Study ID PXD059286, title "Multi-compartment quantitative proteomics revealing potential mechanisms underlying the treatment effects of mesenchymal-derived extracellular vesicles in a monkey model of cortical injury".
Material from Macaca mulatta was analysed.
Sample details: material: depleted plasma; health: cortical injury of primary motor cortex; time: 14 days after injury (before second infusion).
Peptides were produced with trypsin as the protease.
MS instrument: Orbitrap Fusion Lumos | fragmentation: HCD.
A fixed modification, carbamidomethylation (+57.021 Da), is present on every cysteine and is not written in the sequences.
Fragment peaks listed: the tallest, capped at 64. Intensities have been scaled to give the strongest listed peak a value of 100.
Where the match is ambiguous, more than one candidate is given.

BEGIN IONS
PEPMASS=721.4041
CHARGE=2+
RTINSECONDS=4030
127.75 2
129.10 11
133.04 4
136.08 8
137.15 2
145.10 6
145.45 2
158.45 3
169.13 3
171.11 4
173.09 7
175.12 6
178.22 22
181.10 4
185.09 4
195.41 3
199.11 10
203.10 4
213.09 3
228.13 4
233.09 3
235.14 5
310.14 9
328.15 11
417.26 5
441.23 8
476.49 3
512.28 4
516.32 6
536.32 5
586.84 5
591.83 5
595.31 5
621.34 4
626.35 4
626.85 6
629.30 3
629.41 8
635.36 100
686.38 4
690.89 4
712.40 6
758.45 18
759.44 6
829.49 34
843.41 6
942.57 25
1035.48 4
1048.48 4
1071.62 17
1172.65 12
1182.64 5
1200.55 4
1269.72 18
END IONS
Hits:
  ATPTELAELVNKR | confident
Modifications: none
Mass error: +0.0 ppm
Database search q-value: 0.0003
Protein's organism: Macaca mulatta
Peptide ends: one end was not made by the enzyme
Identified fragments: a2 (145.10) | int. TP-CO (171.11) | b2 (173.09) | y1 (175.12) | int. TP-H2O (181.10) | int. TP (199.11) | int. PTE-H2O (310.14) | int. PTE (328.15) | y3 (417.26) | int. PTEL (441.23) | int. PTELA (512.28) | y4 (516.32) | y9++ (536.32) | y10++ (586.84) | b6-H2O (595.31) | y11-H2O++ (626.35) | y11-NH3++ (626.85) | y5 (629.41) | y11++ (635.36) | parent-H2O++ (712.40) | y6 (758.45) | y7 (829.49) | y8 (942.57) | y9 (1071.62) | y10 (1172.65) | y11 (1269.72)